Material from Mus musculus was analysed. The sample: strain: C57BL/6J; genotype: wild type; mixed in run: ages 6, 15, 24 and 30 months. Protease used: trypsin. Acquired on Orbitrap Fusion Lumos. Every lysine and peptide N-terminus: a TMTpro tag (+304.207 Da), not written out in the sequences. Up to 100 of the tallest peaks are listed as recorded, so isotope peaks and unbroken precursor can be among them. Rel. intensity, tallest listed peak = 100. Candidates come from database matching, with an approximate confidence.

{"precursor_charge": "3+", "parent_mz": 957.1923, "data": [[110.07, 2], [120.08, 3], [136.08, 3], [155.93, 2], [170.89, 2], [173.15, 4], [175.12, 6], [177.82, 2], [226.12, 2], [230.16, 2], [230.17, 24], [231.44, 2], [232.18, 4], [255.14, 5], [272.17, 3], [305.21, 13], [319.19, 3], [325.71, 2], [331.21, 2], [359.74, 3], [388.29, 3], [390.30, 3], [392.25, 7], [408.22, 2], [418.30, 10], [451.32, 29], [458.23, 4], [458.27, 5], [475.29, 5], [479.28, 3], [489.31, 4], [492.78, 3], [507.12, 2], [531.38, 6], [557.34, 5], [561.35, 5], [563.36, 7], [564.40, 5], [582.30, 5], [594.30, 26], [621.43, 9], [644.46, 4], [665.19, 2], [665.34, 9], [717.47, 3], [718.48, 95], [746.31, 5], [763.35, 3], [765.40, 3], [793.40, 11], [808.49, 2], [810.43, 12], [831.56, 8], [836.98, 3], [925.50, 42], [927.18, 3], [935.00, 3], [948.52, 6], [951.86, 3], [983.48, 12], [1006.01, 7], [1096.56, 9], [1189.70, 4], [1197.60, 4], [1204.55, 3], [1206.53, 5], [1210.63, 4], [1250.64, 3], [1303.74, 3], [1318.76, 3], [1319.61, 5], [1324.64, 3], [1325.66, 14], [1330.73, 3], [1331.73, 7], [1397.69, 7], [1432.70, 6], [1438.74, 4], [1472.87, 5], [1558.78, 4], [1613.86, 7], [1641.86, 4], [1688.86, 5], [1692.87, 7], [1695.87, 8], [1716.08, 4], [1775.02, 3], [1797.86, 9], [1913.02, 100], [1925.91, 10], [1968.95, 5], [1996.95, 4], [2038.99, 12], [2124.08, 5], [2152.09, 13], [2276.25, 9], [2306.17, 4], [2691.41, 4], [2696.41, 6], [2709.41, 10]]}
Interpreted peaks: y(1) = 451.32 | y(2) = 564.40 | y(3) = 621.43 | y(4) = 718.48 | y(4)^2 = 359.74 | y(5) = 831.56 | y(10) = 1472.87 | y(12)^2 = 836.98 | y(17) = 2276.25 | b(1) = 392.25 | b(2) = 479.28 | b(3) = 594.30 | b(4) = 665.34 | b(5) = 793.40 | b(6) = 983.48 | b(7) = 1096.56 | b(8) = 1197.60 | b(10) = 1397.69 | b(13) = 1797.86 | b(14) = 1925.91 | b(15) = 2038.99 | b(16) = 2152.09 | b(18) = 2306.17 | b(9)-18 = 1250.64 | a(5) = 765.40 | a(16) = 2124.08 | whole tag = 305.21
Best match: SSDAQW[+3.9949]LTAEERDQLIPGLK (0.90)
Modifications: oxidation to kynurenine on W6
Molecular formula: C113[13C]14H207N29[15N]4O41
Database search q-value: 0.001
Observed mass: 2868.555 Da
Order not fixed by the main ion series: A9-E10, E11-D13